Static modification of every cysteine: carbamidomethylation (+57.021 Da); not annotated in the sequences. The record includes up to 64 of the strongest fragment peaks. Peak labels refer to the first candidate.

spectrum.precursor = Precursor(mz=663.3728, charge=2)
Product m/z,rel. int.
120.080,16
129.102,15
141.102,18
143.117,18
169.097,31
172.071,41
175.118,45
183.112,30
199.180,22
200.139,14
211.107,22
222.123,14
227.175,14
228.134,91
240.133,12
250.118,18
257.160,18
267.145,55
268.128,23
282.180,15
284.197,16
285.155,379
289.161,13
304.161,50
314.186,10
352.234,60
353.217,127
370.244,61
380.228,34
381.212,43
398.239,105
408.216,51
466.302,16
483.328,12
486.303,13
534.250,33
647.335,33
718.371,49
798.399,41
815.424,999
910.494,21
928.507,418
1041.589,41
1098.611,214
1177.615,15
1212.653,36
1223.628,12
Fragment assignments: 175.118 y(1)+ +R; 304.161 y(2)+ +E; 534.250 y(4)+ +TE; 647.335 y(5)+ +I; 718.371 y(6)+ +A; 815.424 y(7)+ +P; 408.216 y(7)++; 928.507 y(8)+ +L; 1041.589 y(9)+ +I; 1098.611 y(10)+ +G; 1212.653 y(11)+ +N; 228.134 b(2)+ +IN; 285.155 b(3)+ +G; 398.239 b(4)+ +I; 798.399 y(7)-NH3+; 910.494 y(8)-H2O+; 211.107 b(2)-NH3+; 267.145 b(3)-H2O+; 268.128 b(3)-NH3+; 380.228 b(4)-H2O+; 381.212 b(4)-NH3+; 200.139 a(2)+; 257.160 a(3)+; 370.244 a(4)+; 141.102 internal PA-CO; 169.097 internal PA; 172.071 internal NG; 199.180 internal IL-CO; 227.175 internal IL; 282.180 internal LPA; 284.197 internal GIL
Sequence: INGILPAITEER
Confidence: 99%
Runners-up: none
Molecular formula: C58H100N16O19
Theoretical neutral mass: 1324.7351 Da
Explained intensity: 88%
Source protein: DNA mismatch repair protein MutS domain protein (Fjoh_2913, A5FFT2)
Observed mass: 1324.731 Da
Residues whose order the peaks leave open: T9-E10

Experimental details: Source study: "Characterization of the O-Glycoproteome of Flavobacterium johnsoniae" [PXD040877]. Sample organism: Flavobacterium johnsoniae UW101. The sample: strain: UW101; extract: SDS-PAGE gel bands, trypsin digest. Proteins were proteolysed with trypsin. The mass spectrometer used for acquisition was Orbitrap Fusion Lumos.